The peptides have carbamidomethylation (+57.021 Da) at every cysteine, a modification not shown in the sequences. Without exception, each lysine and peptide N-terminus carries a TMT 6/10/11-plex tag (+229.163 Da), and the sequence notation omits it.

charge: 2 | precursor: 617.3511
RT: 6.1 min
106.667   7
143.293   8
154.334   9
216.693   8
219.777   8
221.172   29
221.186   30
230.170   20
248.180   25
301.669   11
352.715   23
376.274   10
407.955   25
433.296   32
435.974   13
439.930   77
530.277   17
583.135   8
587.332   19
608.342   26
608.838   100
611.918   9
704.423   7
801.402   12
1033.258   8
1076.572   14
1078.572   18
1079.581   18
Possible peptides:
#1 NADRDGK (high)
Chemical formula: C45[13C]8H90N14[15N]2O17 | Calculated mass: 1232.6879 Da | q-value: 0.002 | Neutral mass: 1232.688 Da | Stretches of unproven order: N1-D3, R4-D5
Peak assignments:
cleaved tag 230.170
y4(2+) 352.715
y1 376.274
y2 433.296
b3 530.277
prec-H2O(2+) 608.342
prec-NH3(2+) 608.838
y4 704.423
b5 801.402

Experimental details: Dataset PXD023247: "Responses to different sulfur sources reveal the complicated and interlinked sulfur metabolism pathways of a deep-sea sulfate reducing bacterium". Organism of origin: Oceanidesulfovibrio marinus. Recorded for this sample: run type: fraction series; strain: CS1; material: cells. Proteins were cut into peptides with trypsin. Fragment spectra were generated by HCD and measured on Q Exactive Plus.